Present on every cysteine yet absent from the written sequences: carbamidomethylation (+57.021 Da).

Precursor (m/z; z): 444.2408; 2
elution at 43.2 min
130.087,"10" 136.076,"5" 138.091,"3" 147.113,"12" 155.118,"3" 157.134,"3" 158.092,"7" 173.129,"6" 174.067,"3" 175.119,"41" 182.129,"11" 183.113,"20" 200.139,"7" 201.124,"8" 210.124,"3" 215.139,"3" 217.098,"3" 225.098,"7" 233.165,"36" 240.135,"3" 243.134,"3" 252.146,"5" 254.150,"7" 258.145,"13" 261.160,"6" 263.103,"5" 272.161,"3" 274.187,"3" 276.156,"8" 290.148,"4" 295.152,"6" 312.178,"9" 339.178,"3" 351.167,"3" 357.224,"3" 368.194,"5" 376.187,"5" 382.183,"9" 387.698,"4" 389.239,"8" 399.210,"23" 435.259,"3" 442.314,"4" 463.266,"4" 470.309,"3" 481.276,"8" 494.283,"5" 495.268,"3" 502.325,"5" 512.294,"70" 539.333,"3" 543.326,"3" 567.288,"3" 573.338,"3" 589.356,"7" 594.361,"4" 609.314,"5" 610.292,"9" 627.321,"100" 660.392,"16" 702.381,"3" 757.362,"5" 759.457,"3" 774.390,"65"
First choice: IFDISHR, probability 99%
PTMs: none; Chemical formula: C40H62N12O11; Calculated monoisotopic mass: 886.4661 Da; Precursor error: +1.1 ppm; Bond coverage: 6 of 6; Observed mass: 886.467 Da; Residues whose order the peaks leave open: none
Fragment assignments:
158.09 y(1)-NH3+
173.13 int IS-CO
175.12 y(1)+
183.11 int IS-H2O
201.12 int IS
225.10 int SH
233.17 a(2)+
261.16 b(2)+
263.10 int FD
295.15 y(2)-NH3+
312.18 y(2)+
376.19 b(3)+
382.18 y(3)-NH3+
387.70 y(6)++
399.21 y(3)+
494.28 y(4)-H2O+
495.27 y(4)-NH3+
512.29 y(4)+
609.31 y(5)-H2O+
610.29 y(5)-NH3+
627.32 y(5)+
757.36 y(6)-NH3+
774.39 y(6)+

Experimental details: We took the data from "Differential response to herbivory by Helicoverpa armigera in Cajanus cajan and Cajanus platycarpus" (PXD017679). The origin of the sample is Cajanus cajan. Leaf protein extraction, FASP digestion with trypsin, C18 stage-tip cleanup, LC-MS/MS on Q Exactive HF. The sample: material: leaf. Protease for the digest: trypsin. MS/MS acquired on Q Exactive HF.